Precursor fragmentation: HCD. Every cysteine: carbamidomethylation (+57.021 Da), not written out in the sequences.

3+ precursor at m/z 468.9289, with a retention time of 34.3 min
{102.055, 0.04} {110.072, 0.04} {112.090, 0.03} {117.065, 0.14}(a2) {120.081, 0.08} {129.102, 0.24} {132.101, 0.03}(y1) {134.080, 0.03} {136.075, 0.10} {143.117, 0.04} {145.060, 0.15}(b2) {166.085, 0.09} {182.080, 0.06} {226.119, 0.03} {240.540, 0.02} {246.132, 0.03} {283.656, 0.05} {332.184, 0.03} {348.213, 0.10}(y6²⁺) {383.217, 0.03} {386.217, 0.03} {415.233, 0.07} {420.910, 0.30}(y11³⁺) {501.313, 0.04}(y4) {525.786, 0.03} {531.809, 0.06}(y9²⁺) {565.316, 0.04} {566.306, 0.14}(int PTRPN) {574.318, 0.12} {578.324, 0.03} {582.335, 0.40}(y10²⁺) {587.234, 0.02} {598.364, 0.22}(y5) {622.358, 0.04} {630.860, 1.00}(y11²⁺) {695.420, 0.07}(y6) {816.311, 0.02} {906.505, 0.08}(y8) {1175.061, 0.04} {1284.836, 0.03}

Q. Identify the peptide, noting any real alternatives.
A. GSPTRPNPPVRNL [99%]